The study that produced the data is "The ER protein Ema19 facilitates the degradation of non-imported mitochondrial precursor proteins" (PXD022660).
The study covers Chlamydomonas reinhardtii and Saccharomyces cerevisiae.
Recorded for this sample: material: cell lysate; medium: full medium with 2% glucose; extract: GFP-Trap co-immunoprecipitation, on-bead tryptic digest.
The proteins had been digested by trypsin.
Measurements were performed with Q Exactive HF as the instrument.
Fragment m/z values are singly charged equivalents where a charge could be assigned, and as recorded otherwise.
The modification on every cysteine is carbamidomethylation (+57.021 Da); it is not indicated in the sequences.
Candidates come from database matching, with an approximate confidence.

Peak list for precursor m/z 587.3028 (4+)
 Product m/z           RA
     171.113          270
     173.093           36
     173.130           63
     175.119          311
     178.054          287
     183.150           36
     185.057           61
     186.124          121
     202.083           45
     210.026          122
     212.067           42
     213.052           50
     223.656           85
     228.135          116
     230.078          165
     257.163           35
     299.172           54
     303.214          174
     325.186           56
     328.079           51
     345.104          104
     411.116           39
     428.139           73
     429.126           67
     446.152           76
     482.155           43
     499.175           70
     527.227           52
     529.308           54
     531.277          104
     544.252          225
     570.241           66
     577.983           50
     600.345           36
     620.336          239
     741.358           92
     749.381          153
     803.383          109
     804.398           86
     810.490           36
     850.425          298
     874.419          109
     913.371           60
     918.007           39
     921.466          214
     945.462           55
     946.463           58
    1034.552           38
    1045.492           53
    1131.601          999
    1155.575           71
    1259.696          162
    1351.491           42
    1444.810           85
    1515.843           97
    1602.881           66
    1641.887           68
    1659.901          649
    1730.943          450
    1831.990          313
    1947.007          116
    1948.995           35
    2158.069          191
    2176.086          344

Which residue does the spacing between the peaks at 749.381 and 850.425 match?
The peaks are 101.044 apart, matching threonine (T) with residue mass 101.048.

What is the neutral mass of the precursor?
It comes to 2345.182 Da, via (m/z − 1.00728) × 4.

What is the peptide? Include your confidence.
  AVDNDTAGSAGKKPLATESTEKR | 0.99

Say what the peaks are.
171.113 → b2
173.093 → int. TA
175.119 → y1
186.124 → int. GK
202.083 → int. DN-CO
230.078 → int. DN
257.163 → int. AGK
303.214 → y2
345.104 → int. DND
446.152 → int. DNDT
544.252 → b12++
620.336 → y5
749.381 → y6
850.425 → y7
921.466 → y8
1034.552 → y9
1131.601 → y10
1259.696 → y11
1444.810 → y13
1515.843 → y14
1602.881 → y15
1641.887 → y16-H2O
1659.901 → y16
1730.943 → y17
1831.990 → y18
1947.007 → y19
2158.069 → y21-H2O
2176.086 → y21

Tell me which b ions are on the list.
b2 and b12.